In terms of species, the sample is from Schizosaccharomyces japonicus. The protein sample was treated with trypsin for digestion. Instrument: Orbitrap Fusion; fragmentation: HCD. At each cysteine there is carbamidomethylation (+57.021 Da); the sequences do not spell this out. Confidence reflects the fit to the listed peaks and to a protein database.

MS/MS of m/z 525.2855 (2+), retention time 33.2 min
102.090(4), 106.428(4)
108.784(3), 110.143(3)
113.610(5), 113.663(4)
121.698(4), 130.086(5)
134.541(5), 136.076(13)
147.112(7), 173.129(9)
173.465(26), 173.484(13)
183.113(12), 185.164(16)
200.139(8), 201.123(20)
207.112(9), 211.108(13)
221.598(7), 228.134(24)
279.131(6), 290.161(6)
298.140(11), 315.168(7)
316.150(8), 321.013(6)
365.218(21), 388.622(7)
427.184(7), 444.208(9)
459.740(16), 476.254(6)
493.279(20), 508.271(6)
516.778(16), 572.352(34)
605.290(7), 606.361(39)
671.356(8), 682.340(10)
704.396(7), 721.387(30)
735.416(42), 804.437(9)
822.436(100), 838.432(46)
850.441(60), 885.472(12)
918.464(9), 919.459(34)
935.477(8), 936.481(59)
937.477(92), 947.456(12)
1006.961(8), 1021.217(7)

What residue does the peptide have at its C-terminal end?
The residue is lysine (K).

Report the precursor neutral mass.
1048.556 Da, from (m/z − 1.00728) × 2.

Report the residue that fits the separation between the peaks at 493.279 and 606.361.
Difference 113.082, in line with leucine or isoleucine (L/I) (residue mass 113.084).

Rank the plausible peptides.
LNTDIQFAK (99%)

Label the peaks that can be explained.
y1 = 147.112; y3 = 365.218; y4 = 493.279; y5 = 606.361; y6 = 721.387; y7 = 822.436; y8 = 936.481; b2 = 228.134; b4 = 444.208; y1-NH3 = 130.086; y2-NH3 = 201.123; y4-NH3 = 476.254; y8-H2O = 918.464; y8-NH3 = 919.459; y8-H2O 2+ = 459.740; b2-NH3 = 211.108; b4-NH3 = 427.184; a2 = 200.139; precursor-NH3 2+ = 516.778

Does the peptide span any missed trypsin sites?
Missed cleavages: none.

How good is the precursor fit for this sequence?
The calculated m/z is 525.2849, so the error is +1.1 ppm.

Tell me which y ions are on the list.
y1, y3, y4, y5, y6, y7 and y8.